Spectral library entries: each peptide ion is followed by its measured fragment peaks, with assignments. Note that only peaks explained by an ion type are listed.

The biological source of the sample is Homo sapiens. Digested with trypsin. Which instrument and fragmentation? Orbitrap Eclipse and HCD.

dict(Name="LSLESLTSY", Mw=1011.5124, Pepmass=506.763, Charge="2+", MZ=np.array([84.044,86.096,102.055,136.075,161.092,171.076,173.128,182.081,183.112,189.086,197.128,201.123,215.138,217.082,243.134,251.102,269.113,296.196,312.156,330.166,370.160,425.239,443.249,497.758,512.270,530.281,570.279,625.356,643.370,726.402,744.414,813.431,831.445]), I=np.array([712,10000,372,4854,506,398,2162,6924,568,787,566,2030,445,288,722,493,4585,857,632,675,1266,277,703,659,717,385,696,490,825,637,637,851,483]), label=["E-H2O immonium","L/I immonium","E immonium","Y immonium","internal TS-CO","internal TS-H2O","a2","y1","b2-H2O","internal TS","internal LT-H2O","b2","internal LT","internal ES","internal LE","y2-H2O","y2","b3-H2O","internal SLE-H2O","internal SLE","y3","b4-H2O","b4","p-H2O 2+","b5-H2O","b5","y5","b6-H2O","b6","b7-H2O","b7","b8-H2O","b8"])
Reliability: 0.99